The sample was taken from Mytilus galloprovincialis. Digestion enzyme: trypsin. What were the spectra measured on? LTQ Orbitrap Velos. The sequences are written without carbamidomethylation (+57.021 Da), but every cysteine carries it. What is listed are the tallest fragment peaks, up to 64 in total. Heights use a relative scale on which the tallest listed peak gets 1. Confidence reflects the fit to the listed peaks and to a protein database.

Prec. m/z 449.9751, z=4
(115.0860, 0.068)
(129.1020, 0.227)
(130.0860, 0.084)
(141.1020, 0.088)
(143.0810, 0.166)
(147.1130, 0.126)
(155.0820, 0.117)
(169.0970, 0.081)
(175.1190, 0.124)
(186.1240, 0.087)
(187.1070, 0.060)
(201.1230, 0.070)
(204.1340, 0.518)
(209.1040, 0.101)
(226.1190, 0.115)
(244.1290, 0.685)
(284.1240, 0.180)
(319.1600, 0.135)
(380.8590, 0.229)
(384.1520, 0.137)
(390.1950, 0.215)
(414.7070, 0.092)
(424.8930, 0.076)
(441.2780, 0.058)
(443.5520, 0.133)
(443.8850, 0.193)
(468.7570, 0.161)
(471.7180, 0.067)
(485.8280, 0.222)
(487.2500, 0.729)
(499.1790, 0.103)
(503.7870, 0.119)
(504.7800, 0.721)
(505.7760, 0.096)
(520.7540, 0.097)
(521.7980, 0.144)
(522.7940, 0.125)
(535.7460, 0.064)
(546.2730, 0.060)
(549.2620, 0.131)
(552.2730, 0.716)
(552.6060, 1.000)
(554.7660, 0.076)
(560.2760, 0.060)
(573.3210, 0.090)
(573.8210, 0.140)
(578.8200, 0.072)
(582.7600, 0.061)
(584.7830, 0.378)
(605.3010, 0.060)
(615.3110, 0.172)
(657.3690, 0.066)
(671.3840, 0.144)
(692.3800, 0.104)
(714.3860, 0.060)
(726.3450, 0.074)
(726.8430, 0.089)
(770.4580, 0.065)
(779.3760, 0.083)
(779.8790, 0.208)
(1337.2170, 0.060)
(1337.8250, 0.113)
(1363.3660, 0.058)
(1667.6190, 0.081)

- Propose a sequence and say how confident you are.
    AAPGGGDDKKADVGAPADGK, very high

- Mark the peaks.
  552.6060  y18^3+ 13C
487.2500  y5
552.2730  y18^3+
244.1290  y5^2+
204.1340  y2
129.1020  y1-H2O
390.1950  y4
284.1240  int PAD
615.3110  y7
143.0810  b2
384.1520  int PGGGD
319.1600  y3
147.1130  y1
226.1190  int APG
499.1790  int PGGGDD
186.1240  y2-H2O
130.0860  y1-NH3
779.3760  y17^2+
578.8200  y12^2+
115.0860  a2
714.3860  y8
187.1070  y2-NH3

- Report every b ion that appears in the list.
  b2.